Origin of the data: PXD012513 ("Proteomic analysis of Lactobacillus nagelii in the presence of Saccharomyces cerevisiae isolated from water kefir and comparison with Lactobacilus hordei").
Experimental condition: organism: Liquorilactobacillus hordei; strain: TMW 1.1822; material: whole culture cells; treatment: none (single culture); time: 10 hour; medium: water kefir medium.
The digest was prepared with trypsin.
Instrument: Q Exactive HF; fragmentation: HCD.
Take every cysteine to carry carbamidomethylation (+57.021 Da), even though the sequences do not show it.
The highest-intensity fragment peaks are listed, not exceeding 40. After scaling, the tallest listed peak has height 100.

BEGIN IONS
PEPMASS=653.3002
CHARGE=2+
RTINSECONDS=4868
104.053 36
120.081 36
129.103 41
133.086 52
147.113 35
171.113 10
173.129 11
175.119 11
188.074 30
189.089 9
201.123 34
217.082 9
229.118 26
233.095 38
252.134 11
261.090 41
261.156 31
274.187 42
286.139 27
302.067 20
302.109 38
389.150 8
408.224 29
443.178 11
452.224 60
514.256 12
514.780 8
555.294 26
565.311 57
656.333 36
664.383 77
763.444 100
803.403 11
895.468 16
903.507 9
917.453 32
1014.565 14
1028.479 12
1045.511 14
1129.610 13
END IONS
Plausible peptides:
* MEQNFTFFNK - high, 99%
Modifications: none | Chemical formula: C60H84N14O17S | Theoretical neutral mass: 1304.5860 Da | Backbone bonds with an ion: 8 of 9 | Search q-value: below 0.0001 | Species: Liquorilactobacillus hordei | Order taken from the database: M1-E2
Fragment annotation:
104.05 → Imm-M
120.08 → Imm-F
129.10 → y1-18
147.11 → y1
233.10 → a2
261.09 → b2
261.16 → y2
389.15 → b3
408.22 → y3
514.26 → y8-18^2
555.29 → y4
656.33 → y5
803.40 → y6
917.45 → y7
1028.48 → y8-17
1045.51 → y8